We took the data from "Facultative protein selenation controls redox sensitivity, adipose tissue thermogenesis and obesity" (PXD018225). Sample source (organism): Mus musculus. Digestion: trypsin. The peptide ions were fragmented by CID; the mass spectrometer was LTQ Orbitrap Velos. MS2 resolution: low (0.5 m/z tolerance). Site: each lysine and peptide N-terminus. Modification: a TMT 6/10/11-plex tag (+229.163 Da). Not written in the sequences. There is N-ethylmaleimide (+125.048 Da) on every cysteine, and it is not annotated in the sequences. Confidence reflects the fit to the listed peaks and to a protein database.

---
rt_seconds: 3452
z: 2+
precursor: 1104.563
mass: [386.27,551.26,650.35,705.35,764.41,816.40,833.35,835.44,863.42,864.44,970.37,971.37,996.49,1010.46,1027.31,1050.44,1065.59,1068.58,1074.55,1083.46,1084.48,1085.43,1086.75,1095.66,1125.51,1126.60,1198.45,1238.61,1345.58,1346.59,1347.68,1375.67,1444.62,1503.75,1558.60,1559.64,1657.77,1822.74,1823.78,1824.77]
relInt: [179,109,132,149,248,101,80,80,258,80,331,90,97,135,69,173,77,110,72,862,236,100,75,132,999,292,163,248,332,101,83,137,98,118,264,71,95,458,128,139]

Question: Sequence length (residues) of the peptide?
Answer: The peptide is 17 residues long.

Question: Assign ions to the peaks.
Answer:
y3 +NPR: 386.27
y6 +GFD: 705.35
y7 +Q: 833.35
y8 +H: 970.37
y9 +I: 1083.46
y10 +D: 1198.45
y11 +F: 1345.58
y12 +V: 1444.62
y13 +N: 1558.60
y14 +V: 1657.77
b3 +GYT: 551.26
b4 +V: 650.35
b5 +N: 764.41
b6 +V: 863.42
b7 +F: 1010.46
b8 +D: 1125.51
b9 +I: 1238.61
b10 +H: 1375.67
b11 +Q: 1503.75
b14 +GFD: 1822.74
y7-NH3: 816.40
y9-H2O: 1065.59
a6: 835.44
parent-H2O^2: 1095.66
b6 M+1: 864.44
y8 M+1: 971.37
y9 M+1: 1084.48
b8 M+1: 1126.60
y11 M+1: 1346.59
y13 M+1: 1559.64
b14 M+1: 1823.78

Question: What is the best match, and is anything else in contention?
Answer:
1. GYTVNVFDIHQGFDNPR (99%)

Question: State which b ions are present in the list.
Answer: b3, b4, b5, b6, b7, b8, b9, b10, b11 and b14.